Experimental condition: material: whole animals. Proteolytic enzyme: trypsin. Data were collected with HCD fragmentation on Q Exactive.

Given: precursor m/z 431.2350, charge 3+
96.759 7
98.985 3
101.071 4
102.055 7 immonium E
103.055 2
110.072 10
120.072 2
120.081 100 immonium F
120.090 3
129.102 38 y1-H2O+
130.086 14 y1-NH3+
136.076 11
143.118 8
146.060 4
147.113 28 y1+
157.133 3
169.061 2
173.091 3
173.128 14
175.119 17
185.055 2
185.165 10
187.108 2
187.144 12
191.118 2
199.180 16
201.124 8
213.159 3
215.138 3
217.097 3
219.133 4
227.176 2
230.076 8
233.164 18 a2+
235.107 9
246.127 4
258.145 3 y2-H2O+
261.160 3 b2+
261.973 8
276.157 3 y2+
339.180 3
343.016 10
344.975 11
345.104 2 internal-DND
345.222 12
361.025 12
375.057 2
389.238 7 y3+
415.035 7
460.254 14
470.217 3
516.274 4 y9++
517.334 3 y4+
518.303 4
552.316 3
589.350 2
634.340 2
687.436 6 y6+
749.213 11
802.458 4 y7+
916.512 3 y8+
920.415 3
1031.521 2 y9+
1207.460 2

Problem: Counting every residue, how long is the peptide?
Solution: The peptide is 11 residues long.

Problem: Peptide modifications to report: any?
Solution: None to report.

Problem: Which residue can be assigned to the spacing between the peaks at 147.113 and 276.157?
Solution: It works out to 129.044, which fits glutamate (E) (residue mass 129.043).

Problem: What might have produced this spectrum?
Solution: LFDNDGLKLEK [confident, 99%]

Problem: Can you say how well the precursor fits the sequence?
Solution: Error +0.9 ppm vs. calculated m/z 431.2346.

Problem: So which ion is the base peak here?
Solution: m/z 120.081 corresponds to immonium F, i.e. the immonium ion of phenylalanine.